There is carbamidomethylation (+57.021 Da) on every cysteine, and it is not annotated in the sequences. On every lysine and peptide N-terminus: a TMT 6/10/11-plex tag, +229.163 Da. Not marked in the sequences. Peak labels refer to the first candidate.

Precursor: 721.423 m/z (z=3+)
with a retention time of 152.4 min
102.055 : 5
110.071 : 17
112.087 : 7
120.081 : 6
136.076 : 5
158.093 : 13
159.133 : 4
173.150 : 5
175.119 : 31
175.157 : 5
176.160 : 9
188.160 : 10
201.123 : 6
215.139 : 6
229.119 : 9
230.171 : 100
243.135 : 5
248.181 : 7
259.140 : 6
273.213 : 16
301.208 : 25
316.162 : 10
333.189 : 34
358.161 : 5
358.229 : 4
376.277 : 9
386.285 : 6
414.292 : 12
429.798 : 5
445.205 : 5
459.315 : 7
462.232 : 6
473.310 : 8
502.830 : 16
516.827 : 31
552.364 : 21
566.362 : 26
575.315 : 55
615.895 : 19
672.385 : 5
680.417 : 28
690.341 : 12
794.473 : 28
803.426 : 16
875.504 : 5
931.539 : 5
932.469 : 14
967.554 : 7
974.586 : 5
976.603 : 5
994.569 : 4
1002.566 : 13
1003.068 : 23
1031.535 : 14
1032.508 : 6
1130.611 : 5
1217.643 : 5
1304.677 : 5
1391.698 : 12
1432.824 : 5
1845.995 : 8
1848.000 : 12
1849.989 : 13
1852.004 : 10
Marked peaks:
* 102.055 = Imm-E
* 112.087 = Imm-R-17
* 158.093 = y1-17
* 175.119 = y1
* 201.123 = internal VE-28
* 215.139 = internal EL-28
* 229.119 = internal VE
* 230.171 = whole tag
* 243.135 = internal EL
* 259.140 = y2-17
* 273.213 = a1
* 301.208 = b1
* 316.162 = y3-17
* 333.189 = y3
* 358.161 = internal ELD
* 414.292 = b2
* 429.798 = b4^2
* 445.205 = y4-17
* 462.232 = y4
* 473.310 = b5^2
* 516.827 = b6^2
* 566.362 = b7^2
* 575.315 = y5
* 615.895 = b8^2
* 680.417 = b9^2
* 690.341 = y6
* 794.473 = b11^2
* 803.426 = y7
* 932.469 = y8
* 994.569 = b15^2
* 1031.535 = y9
* 1130.611 = y10
* 1217.643 = y11
* 1304.677 = y12
* 1391.698 = y13
Peptide call: ALKSSSVVELDLEGTR (confidence 99%)
Modifications: only the fixed ones | Theoretical neutral mass: 2161.2360 Da | Share of listed intensity explained: 70% | Bond coverage: 14 of 15 | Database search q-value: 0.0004 | Source protein: La-related protein 7 (Larp7, Q05CL8) | Taxon: Mus musculus | Residues the ladder does not order: G14-T15

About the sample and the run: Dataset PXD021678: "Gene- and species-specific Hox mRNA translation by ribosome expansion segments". The sample was prepared from Mus musculus. Recorded for this sample: strain: C3H/10T1/2; material: cell lysate; extract: 4xS1m aptamer RNA pulldown, RNase A eluate. Cleavage enzyme: trypsin. Acquisition: HCD on LTQ Orbitrap Elite.